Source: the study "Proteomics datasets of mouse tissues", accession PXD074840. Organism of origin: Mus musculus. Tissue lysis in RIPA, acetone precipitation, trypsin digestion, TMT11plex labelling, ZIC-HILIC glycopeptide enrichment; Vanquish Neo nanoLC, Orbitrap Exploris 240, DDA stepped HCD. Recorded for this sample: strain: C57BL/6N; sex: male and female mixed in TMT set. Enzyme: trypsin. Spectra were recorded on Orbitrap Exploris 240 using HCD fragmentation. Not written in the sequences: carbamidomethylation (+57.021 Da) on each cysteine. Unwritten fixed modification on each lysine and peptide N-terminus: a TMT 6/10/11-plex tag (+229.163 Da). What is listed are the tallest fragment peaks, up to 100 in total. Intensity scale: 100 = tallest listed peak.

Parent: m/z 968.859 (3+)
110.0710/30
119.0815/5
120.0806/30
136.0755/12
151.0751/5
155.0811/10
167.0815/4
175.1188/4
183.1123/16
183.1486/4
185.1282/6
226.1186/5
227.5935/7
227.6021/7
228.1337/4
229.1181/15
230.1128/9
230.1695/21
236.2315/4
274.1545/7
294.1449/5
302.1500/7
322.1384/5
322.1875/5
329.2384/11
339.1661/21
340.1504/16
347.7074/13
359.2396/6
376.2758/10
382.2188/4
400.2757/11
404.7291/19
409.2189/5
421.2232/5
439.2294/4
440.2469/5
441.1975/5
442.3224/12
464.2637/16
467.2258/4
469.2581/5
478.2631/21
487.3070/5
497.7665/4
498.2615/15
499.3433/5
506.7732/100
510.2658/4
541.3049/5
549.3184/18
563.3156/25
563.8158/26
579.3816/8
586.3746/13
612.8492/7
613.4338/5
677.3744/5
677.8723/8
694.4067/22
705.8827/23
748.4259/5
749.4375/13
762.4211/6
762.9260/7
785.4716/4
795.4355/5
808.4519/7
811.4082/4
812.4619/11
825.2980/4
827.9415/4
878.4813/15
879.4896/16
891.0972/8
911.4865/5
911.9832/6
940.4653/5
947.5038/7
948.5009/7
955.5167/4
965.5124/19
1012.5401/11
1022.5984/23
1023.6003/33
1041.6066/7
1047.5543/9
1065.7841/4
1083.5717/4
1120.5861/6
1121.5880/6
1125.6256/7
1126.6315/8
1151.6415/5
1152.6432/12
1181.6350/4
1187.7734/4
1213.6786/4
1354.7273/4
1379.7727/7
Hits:
  VASVYESPGFFLNLEPIPGALDALR, probability 99%
Molecular formula: C133[13C]4H211N30[15N]O38
Share of listed intensity explained: 23%
Backbone bonds with an ion: 12 of 24
Protein match: 5'(3')-deoxyribonucleotidase, cytosolic type (Nt5c, Q9JM14)
Location: 63-87
Interpreted peaks: [(175.1188, "y(1)+"), (359.2396, "y(3)+"), (812.4619, "y(8)+"), (1022.5984, "y(10)+"), (1151.6415, "y(11)+"), (329.2384, "b(1)+"), (400.2757, "b(2)+"), (487.3070, "b(3)+"), (586.3746, "b(4)+"), (749.4375, "b(5)+"), (878.4813, "b(6)+"), (965.5124, "b(7)+"), (795.4355, "y(8)-NH3+"), (947.5038, "b(7)-H2O+"), (120.0806, "F immonium"), (136.0755, "Y immonium"), (230.1695, "cleaved tag"), (879.4896, "b(6)+ 13C"), (948.5009, "b(7)-H2O+ 13C")]